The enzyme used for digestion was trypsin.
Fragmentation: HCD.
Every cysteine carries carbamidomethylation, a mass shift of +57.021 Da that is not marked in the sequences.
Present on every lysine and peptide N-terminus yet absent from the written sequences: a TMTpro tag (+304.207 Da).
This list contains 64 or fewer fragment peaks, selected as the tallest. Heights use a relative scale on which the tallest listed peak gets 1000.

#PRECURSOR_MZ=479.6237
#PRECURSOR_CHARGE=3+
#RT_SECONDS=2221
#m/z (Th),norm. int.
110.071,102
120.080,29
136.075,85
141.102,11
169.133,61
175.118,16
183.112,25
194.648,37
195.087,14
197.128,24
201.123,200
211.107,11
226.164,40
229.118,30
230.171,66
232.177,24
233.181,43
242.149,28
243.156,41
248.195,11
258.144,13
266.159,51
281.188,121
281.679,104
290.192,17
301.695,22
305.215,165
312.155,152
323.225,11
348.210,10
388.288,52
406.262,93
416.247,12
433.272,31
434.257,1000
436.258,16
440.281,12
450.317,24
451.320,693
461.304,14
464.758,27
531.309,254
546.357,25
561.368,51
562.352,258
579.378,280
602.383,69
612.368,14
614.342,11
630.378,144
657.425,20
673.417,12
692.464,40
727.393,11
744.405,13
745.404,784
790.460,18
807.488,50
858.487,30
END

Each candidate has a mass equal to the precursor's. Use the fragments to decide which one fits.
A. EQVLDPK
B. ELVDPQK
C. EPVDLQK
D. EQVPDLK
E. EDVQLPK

C

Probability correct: 99%
Annotation: 434.257 = b1; 745.404 = b4; 451.320 = y1; 579.378 = y2; 562.352 = y2-NH3; 531.309 = b2; 201.123 = DL-CO internal; 305.215 = intact tag; 312.155 = PVD internal; 630.378 = b3; 281.679 = y2-NH3²⁺; 406.262 = a1; 602.383 = a3; 169.133 = PV-CO internal; 561.368 = y2-H2O; 807.488 = y4; 692.464 = y3; 226.164 = y1²⁺; 229.118 = DL internal; 858.487 = b5; 242.149 = LQ internal; 197.128 = PV internal; 790.460 = y4-NH3; 290.192 = y2²⁺; 612.368 = b3-H2O; 727.393 = b4-H2O